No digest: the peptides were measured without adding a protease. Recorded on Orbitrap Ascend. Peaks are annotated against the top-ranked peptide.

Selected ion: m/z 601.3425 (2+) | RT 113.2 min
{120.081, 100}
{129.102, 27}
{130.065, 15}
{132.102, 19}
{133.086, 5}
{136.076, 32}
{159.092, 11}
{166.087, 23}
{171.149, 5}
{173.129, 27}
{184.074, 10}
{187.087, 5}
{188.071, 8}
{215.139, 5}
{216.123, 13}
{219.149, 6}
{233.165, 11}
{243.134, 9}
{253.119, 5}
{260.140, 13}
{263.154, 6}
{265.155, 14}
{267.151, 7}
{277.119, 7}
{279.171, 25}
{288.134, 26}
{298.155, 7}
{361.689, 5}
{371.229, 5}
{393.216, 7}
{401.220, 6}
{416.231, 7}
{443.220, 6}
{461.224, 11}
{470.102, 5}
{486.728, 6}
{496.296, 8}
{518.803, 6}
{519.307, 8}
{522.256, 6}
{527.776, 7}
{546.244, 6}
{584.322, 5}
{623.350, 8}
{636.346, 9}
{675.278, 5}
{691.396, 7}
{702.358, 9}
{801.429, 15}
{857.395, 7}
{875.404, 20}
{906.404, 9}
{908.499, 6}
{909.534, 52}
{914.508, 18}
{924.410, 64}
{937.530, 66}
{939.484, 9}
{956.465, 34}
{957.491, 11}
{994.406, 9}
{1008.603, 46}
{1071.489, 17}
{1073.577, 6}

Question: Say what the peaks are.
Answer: 166.087 [y1 +F], 265.155 [y2 +V], 1073.577 [y8], 416.231 [b3 +KWT], 691.396 [b5 +KF], 937.530 [b7 +FV], 518.803 [b8^2 +V], 298.155 [b2-NH3], 909.534 [a7], 120.081 [imm F], 159.092 [imm W]

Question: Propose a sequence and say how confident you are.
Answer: KWTKFFVVF
Assignment confidence: 0.99